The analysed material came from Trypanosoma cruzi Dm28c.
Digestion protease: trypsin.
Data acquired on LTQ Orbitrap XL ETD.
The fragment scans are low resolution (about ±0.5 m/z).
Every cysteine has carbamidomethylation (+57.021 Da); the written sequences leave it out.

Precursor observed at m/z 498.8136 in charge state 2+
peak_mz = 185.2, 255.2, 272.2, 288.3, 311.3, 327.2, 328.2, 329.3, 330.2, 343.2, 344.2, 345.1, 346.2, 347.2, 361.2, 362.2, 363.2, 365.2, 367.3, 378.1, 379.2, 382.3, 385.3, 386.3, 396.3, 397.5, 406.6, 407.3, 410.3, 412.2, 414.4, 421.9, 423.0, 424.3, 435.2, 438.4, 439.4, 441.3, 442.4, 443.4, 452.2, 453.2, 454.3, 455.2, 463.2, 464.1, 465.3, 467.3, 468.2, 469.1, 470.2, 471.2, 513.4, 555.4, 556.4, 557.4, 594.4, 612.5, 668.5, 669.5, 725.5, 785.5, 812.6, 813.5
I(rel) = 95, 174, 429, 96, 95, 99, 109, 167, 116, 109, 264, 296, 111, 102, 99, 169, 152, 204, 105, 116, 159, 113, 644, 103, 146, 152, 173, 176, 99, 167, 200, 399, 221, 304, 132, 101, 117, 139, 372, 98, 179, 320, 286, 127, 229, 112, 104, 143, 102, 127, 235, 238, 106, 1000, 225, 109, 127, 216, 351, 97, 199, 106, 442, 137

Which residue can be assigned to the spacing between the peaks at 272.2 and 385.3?
The two peaks differ by 113.1; this matches leucine or isoleucine (L/I), residue mass 113.1.

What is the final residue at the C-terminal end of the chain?
Arginine, i.e. R.

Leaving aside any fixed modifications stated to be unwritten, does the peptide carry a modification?
No, nothing to report.

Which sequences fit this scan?
- LAGSLAVIPR - 99%

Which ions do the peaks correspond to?
555.4 y5; 385.3 y3; 812.6 y8; 272.2 y2; 442.4 b5 or y9(2+); 668.5 y6; 424.3 b5-H2O; 556.4 y5 M+1; 612.5 b7; 725.5 b8; 255.2 y2-NH3; 329.3 b4; 467.3 y4-NH3; 813.5 y8 M+1; 594.4 b7-H2O; 513.4 b6; 386.3 y3 M+1; 669.5 y6 M+1; 311.3 b4-H2O; 185.2 b2

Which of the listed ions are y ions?
y2, y3, y5, y6 and y8.

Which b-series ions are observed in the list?
b2, b4, b6, b7 and b8.

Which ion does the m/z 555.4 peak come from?
Ion: y5. m/z: 555.4. Corresponds to the last 5 residues (AVIPR), charge 1+.